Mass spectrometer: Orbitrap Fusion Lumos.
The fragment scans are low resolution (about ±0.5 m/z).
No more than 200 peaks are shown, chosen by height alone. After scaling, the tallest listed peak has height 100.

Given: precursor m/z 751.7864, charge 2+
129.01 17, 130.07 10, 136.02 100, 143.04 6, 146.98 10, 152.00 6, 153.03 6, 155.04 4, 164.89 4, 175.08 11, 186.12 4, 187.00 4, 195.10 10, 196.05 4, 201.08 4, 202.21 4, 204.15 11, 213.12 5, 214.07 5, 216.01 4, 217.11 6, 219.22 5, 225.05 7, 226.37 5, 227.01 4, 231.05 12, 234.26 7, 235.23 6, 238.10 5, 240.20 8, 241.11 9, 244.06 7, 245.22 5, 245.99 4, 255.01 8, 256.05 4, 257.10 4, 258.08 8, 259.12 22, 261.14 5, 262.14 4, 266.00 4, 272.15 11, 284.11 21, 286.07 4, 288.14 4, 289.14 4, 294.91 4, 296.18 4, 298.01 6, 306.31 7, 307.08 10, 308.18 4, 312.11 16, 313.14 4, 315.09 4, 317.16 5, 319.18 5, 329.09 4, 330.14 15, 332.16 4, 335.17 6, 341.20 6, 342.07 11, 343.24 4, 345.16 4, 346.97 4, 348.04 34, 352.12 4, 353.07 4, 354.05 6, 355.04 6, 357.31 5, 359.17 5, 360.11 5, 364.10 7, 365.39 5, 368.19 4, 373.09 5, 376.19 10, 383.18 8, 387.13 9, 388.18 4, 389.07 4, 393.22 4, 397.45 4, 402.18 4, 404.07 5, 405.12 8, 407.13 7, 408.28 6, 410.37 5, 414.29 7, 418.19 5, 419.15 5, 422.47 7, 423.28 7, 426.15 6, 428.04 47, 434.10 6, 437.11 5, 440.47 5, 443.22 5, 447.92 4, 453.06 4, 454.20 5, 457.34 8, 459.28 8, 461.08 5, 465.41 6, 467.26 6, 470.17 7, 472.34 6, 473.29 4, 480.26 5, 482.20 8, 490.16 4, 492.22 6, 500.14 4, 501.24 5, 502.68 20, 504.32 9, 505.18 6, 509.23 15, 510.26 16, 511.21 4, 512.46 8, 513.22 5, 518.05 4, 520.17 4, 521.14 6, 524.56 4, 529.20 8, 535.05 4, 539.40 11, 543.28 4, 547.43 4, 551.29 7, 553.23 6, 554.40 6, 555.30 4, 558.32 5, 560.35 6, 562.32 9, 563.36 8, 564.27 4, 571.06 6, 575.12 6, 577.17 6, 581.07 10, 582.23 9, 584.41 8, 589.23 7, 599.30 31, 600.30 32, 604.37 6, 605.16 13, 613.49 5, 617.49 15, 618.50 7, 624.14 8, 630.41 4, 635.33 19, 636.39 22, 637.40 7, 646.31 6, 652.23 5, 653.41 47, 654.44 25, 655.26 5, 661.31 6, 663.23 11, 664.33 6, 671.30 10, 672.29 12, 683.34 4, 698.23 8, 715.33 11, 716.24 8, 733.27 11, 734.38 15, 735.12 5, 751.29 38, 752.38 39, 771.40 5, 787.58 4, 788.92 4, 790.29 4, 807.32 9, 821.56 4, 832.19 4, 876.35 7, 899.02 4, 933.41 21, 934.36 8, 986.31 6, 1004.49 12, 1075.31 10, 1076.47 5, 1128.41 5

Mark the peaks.
129.01 y1-H2O, 146.98 y1, 204.15 y2, 231.05 a2, 241.11 b2-H2O, 259.12 b2, 312.11 b3-H2O, 319.18 y3, 330.14 b3, 376.19 y4, 383.18 b4-H2O, 454.20 b5-H2O, 529.20 b6, 562.32 y6, 663.23 y7, 664.33 y7 isotope, 733.27 y8-NH3, 807.32 y9, 876.35 y10-H3PO4, 933.41 y11-H3PO4, 934.36 y11-H3PO4 isotope, 1004.49 y12-H3PO4

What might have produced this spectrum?
EEAAAGS(ph)GSTGEGDGK - strong, 90%; or EEAAAGSGS(ph)TGEGDGK - very weak, 5%

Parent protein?
26S proteasome non-ATPase regulatory subunit 3 (Psmd3, P14685), residues 37 to 52.

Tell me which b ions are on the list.
b2, b3 and b6.

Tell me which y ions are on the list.
y1, y2, y3, y4, y6, y7 and y9.

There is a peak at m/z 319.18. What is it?
mz=319.18; ion=y3; description=the last 3 residues (DGK), charge 1+